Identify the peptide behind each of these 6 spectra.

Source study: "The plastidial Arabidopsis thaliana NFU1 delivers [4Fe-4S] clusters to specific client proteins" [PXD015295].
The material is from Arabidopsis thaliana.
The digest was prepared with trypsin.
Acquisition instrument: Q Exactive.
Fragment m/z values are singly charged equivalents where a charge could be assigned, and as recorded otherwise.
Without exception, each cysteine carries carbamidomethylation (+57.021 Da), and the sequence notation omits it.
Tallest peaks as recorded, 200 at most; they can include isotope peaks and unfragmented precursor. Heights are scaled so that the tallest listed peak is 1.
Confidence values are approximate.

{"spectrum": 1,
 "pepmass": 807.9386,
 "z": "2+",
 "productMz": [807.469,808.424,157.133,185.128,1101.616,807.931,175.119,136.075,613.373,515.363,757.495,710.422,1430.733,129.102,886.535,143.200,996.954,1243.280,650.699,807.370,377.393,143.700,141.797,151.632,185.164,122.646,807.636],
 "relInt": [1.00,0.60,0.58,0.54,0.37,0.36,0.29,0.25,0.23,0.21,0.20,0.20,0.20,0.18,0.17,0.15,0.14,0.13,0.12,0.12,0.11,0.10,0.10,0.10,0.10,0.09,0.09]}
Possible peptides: {"ALEEANTELEVKIR": "fairly confident"}
Formula: C69H119N19O25
Intensity explained: 38%
Annotation:
a2 157.13
b2 185.13
y9 1101.62
y1 175.12
y4 515.36
y6 757.50
y12 1430.73
y7 886.54

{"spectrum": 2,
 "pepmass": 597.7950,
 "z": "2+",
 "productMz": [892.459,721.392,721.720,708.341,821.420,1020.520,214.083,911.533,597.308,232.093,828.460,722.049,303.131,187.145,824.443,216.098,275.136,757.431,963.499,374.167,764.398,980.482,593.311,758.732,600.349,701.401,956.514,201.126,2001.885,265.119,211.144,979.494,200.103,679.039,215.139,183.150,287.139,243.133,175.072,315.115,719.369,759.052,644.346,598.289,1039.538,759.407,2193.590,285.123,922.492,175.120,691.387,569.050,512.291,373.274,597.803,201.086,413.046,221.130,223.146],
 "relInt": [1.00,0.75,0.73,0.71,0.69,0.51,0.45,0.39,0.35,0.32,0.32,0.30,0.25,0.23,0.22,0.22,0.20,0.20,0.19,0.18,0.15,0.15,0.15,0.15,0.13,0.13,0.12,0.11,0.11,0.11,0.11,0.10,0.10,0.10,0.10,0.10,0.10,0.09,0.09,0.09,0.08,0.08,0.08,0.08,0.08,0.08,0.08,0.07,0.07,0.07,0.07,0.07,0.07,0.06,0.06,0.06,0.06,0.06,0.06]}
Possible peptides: {"SSGAAIDM[Oxidation]WIK": "confident"}
Formula: C52H83N13O17S
Intensity explained: 47%
Annotation:
y7 892.46
y5 708.34
y6 821.42
y9 1020.52
b3-H2O 214.08
b3 232.09
y7-CH4SO 828.46
b4 303.13
int(SGA) 216.10
a4 275.14
y8 963.50
b5 374.17
y4 593.31
int(GAA) 200.10
b2 175.07
y5-CH4SO 644.35
b4-H2O 285.12

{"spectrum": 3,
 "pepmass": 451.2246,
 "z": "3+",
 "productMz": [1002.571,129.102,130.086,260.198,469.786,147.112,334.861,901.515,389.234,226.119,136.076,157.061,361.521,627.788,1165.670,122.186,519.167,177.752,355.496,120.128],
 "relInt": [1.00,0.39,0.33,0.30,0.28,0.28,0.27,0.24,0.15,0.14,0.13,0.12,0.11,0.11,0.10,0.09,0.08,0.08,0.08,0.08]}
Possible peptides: {"M[Oxidation]SDPQM[Oxidation]IKEIK": "fairly confident"}
Formula: C56H98N14O20S2
Intensity explained: 65%
Annotation:
y8 1002.57
y1-H2O 129.10
y1-NH3 130.09
y2 260.20
y1 147.11
y8+++ 334.86
y3 389.23
int(PQ) 226.12

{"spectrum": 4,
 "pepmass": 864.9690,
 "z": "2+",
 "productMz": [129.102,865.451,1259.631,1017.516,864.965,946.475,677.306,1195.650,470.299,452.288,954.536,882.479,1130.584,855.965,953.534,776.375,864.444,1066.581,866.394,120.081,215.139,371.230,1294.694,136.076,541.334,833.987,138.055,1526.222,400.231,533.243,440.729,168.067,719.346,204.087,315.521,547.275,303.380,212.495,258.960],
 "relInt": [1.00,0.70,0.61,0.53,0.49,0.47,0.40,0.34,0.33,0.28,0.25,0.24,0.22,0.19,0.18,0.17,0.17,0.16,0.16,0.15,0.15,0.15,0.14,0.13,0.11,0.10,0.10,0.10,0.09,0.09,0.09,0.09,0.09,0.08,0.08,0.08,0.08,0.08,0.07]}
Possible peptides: {"ELKVELAGLVGSGPM[Oxidation]GR": "confident"}
Formula: C74H129N21O24S
Intensity explained: 52%
Annotation:
y13 1259.63
y11 1017.52
precursor++ 864.97
y10 946.48
y7 677.31
y13-CH4SO 1195.65
b4 470.30
b4-H2O 452.29
y10-CH4SO 882.48
y12 1130.58
precursor-H2O++ 855.97
y8 776.38
a2 215.14
b3 371.23
y5 533.24

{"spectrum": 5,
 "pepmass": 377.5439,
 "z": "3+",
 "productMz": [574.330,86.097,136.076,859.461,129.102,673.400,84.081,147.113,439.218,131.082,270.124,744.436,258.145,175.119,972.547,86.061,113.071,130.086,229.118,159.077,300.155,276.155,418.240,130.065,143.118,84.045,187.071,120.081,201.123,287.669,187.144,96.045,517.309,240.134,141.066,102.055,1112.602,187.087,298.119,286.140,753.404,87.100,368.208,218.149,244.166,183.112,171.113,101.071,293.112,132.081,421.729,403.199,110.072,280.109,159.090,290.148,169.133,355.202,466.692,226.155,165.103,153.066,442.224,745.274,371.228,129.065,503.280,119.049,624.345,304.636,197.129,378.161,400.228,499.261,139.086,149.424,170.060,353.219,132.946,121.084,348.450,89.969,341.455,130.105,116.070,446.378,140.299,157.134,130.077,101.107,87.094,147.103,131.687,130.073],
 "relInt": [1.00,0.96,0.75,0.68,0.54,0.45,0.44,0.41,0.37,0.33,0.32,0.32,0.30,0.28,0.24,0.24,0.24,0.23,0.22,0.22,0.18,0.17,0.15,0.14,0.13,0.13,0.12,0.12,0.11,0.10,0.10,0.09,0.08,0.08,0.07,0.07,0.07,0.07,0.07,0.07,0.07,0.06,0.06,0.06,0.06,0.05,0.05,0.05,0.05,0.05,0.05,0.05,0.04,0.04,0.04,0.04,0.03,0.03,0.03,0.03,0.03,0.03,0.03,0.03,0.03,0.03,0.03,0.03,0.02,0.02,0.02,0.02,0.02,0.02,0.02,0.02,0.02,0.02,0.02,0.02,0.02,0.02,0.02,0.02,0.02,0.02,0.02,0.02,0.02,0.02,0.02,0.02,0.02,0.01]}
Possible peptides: {"GTLDAVGVKDR": "confident"}
Formula: C47H83N15O17
Intensity explained: 52%
Annotation:
y5 574.33
Imm-L/I 86.10
y8 859.46
y6 673.40
Imm-K-NH3 84.08
a2 131.08
y7 744.44
y1 175.12
y9 972.55
int(LD) 229.12
b2 159.08
int(LDA) 300.16
y3 418.24
int(AV-CO) 143.12
int(DA) 187.07
int(LD-CO) 201.12
y5++ 287.67
y4 517.31
b2-H2O 141.07
int(DAV) 286.14
Imm-L/I M+1 87.10
a3 244.17
int(AV) 171.11
y2 290.15
y3-H2O 400.23
Imm-K 101.11

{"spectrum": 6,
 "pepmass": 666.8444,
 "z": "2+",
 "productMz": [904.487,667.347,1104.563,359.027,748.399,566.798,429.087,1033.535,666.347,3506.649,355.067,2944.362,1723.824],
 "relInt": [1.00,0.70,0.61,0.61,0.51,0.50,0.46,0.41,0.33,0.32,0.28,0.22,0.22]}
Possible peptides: {"EVAEGVDLM[Oxidation]VVR": "fairly confident"}
Formula: C56H97N15O20S
Intensity explained: 41%
Annotation:
y8 904.49
y10 1104.56
y6 748.40
y9 1033.54